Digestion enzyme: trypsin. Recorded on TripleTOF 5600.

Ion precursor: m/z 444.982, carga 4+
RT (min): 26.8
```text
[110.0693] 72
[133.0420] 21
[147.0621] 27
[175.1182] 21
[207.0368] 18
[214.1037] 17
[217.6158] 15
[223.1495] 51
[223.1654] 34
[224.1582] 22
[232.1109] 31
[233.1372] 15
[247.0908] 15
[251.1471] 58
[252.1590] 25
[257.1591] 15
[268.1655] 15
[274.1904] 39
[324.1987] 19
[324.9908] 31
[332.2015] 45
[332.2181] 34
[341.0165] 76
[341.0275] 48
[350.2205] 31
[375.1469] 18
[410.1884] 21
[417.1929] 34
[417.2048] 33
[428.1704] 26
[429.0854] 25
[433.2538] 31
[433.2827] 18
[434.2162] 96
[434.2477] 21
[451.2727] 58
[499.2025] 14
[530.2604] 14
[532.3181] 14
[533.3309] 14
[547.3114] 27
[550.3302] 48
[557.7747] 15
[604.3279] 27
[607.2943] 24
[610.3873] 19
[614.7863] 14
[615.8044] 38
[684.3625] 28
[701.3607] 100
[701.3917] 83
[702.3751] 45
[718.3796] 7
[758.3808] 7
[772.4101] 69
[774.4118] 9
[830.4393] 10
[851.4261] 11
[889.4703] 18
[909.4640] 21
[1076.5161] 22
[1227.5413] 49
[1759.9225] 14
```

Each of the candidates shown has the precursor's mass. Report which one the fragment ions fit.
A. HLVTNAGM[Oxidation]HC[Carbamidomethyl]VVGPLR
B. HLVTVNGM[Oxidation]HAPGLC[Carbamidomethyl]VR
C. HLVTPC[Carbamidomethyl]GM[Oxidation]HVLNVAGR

B: HLVTVNGM[Oxidation]HAPGLC[Carbamidomethyl]VR. The b and y ion matches total 4 for A, 14 for B and 5 for C.

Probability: 99%
Marked peaks: H immonium 110.0693, C(cam) immonium 133.0420, y1 175.1182, y3++ 217.6158, b2-H2O 233.1372, b2 251.1471, y2-NH3 257.1591, int(PGL) 268.1655, y2 274.1904, b3-H2O 332.2015, b3 350.2205, y3-NH3 417.1929, b4-H2O 433.2538, y3 434.2162, b4 451.2727, b10-NH3++ 530.2604, b5-H2O 532.3181, y4 547.3114, b5 550.3302, y5 604.3279, b12-NH3++ 607.2943, b12++ 615.8044, y6-NH3 684.3625, y7 772.4101, y8 909.4640, b10 1076.5161